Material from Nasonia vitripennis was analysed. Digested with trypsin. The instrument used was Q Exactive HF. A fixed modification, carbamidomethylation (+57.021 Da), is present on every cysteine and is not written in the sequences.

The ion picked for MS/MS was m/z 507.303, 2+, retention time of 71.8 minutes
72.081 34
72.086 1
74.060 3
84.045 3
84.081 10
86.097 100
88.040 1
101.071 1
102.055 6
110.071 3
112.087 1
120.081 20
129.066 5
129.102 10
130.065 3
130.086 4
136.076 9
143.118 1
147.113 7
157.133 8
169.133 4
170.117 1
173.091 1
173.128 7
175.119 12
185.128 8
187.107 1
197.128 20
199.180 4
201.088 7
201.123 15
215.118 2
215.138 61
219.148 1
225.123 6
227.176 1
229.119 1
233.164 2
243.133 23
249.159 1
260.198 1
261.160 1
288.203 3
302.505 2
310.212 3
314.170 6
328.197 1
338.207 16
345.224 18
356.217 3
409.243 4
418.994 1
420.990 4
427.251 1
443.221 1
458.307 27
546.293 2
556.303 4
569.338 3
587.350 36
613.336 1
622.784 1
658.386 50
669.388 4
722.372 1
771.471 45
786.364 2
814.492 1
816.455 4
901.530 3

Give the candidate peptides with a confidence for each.
1. EILAELGIR - 0.99

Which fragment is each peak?
86.097 [immonium L/I]; 215.138 [a2]; 658.386 [y6]; 771.471 [y7]; 587.350 [y5]; 458.307 [y4]; 243.133 [b2]; 345.224 [y3]; 338.207 [b3-18]; 175.119 [y1]; 185.128 [LA internal]; 157.133 [LA-28 internal]; 201.088 [AE internal]; 102.055 [a1]; 225.123 [b2-18]; 314.170 [LAE internal]; 409.243 [b4-18]; 199.180 [IL-28 internal]; 288.203 [y2]; 569.338 [y5-18]; 84.045 [immonium E-18]; 356.217 [b3]; 227.176 [IL internal]; 328.197 [y3-17]; 173.091 [AE-28 internal]; 112.087 [immonium R-17]; 427.251 [b4]

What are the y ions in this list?
y1, y2, y3, y4, y5, y6 and y7.

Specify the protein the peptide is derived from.
Phosphotransferase (A0A7M7IRS9), residues 377 to 385 (other genes whose proteins hold it: 3).

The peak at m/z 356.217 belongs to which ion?
Assignment for m/z 356.217: b3, i.e. the first 3 residues (EIL), charge 1+.